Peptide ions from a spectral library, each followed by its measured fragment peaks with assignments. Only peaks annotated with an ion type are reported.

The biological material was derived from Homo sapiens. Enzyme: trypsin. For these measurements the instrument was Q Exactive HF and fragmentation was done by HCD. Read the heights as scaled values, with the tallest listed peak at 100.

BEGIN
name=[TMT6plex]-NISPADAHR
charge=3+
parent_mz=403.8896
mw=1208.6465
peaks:
(110.072 100) = imm(H) | (112.087 15) = imm(R-NH3) | (158.093 24) = y1-NH3 | (175.119 78) = y1 | (209.103 7) = internal AH | (230.170 81) = cleaved tag |
(295.151 4) = y2-NH3 | (312.178 6) = y2 | (316.218 10) = a1 | (344.213 68) = b1 | (383.215 27) = y3 | (429.302 22) = a2 |
(457.297 35) = b2 | (498.242 14) = y4 | (516.335 5) = a3 | (526.319 13) = b3-H2O | (544.329 16) = b3 | (569.280 11) = y5 |
(666.332 14) = y6
END
Conf.: 99%

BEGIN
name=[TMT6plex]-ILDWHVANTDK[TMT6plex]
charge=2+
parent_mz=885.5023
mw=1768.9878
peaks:
(110.072 14) = imm(H) | (159.092 4) = imm(W) | (230.171 100) = cleaved tag | (315.259 15) = a1 | (343.254 19) = b1 | (376.276 53) = y1 |
(456.339 9) = b2 | (491.303 5) = y2 | (571.366 54) = b3 | (592.352 4) = y3 | (706.392 5) = y4 | (729.450 5) = a4 |
(757.446 10) = b4 | (777.431 16) = y5 | (866.508 6) = a5 | (876.499 8) = y6 | (894.503 13) = b5 | (993.574 5) = b6 |
(1013.555 6) = y7 | (1199.641 4) = y8
END
Conf.: 99%

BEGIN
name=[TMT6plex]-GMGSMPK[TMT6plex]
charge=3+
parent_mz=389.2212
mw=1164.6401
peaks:
(230.171 53) = cleaved tag | (237.168 30) = y2^2 | (259.197 5) = a1 | (287.192 22) = b1 | (359.249 2) = y1-NH3 | (376.276 93) = y1 |
(418.232 34) = b2 | (447.259 11) = a3 | (455.318 2) = y2-H2O | (473.329 100) = y2 | (475.254 63) = b3 | (534.291 80) = a4 |
(544.276 31) = b4-H2O | (562.286 57) = b4 | (665.332 6) = a5 | (693.326 1) = b5
END
Conf.: 99%

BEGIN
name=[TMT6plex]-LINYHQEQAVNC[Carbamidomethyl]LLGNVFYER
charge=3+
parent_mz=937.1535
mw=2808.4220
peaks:
(110.072 100) = imm(H) | (120.081 27) = imm(F) | (136.076 32) = imm(Y) | (158.092 6) = y1-NH3 | (172.072 5) = internal GN | (175.119 27) = y1 |
(200.103 5) = internal QA | (230.170 54) = cleaved tag | (240.098 9) = internal QE-H2O | (258.109 8) = internal QE | (266.125 8) = internal HQ | (271.140 6) = internal GNV |
(275.081 6) = internal NC[Carbamidomethyl] | (315.259 9) = a1 | (343.254 20) = b1 | (435.755 19) = b5^2 | (456.338 17) = b2 | (467.225 5) = y3 |
(499.785 36) = b6^2 | (564.307 33) = b7^2 | (570.382 56) = b3 | (614.294 7) = y4 | (619.823 7) = b8-NH3^2 | (628.336 26) = b8^2 |
(655.341 5) = b9-NH3^2 | (663.854 15) = b9^2 | (705.450 28) = a4 | (733.445 72) = b4 | (842.509 11) = a5 | (870.504 26) = b5 |
(884.426 22) = y7 | (997.511 17) = y8 | (1110.594 8) = y9 | (1270.626 6) = y10 | (1384.669 11) = y11
END
Conf.: 99%

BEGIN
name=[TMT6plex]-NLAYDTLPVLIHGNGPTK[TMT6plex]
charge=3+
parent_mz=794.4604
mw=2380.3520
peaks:
(110.072 100) = imm(H) | (136.076 19) = imm(Y) | (167.093 5) = internal HG-CO | (169.134 30) = internal PV-CO | (195.088 20) = internal HG | (197.129 35) = internal PV |
(230.170 82) = cleaved tag | (251.150 7) = internal IH | (279.098 7) = internal YD | (310.213 19) = internal LPV | (316.218 5) = a1 | (344.213 24) = b1 |
(366.152 5) = internal HGNG | (376.276 40) = y1 | (429.302 9) = a2 | (457.297 26) = b2 | (461.750 6) = y7-NH3^2 | (470.264 15) = y7^2 |
(477.324 5) = y2 | (528.335 48) = b3 | (574.377 22) = y3 | (631.398 43) = y4 | (663.403 5) = a4 | (691.398 25) = b4 |
(728.415 9) = y5-NH3 | (745.441 23) = y5 | (785.435 12) = y6-NH3 | (802.463 67) = y6 | (806.425 79) = b5 | (879.478 6) = a6 |
(889.462 38) = b6-H2O | (907.473 84) = b6 | (922.497 6) = y7-NH3 | (939.522 30) = y7 | (992.562 13) = a7 | (1002.547 24) = b7-H2O |
(1020.558 74) = b7 | (1052.606 6) = y8 | (1117.610 6) = b8 | (1216.679 13) = b9
END
Conf.: 99%

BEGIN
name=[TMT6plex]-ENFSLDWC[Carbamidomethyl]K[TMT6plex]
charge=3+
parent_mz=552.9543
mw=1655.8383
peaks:
(120.081 47) = imm(F) | (133.043 5) = imm(C(cam)) | (159.092 100) = imm(W) | (173.129 8) = internal SL-CO | (201.124 5) = internal SL | (229.118 4) = internal LD |
(230.170 53) = cleaved tag | (331.218 8) = a1 | (359.213 22) = b1 | (376.276 66) = y1 | (445.261 11) = a2 | (473.256 58) = b2 |
(519.280 3) = y2-NH3 | (536.307 82) = y2 | (592.330 36) = a3 | (620.325 38) = b3 | (679.362 13) = a4 | (689.346 26) = b4-H2O |
(707.357 36) = b4 | (722.386 20) = y3 | (792.446 5) = a5 | (820.441 5) = b5 | (837.414 7) = y4 | (935.468 32) = b6
END
Conf.: 99%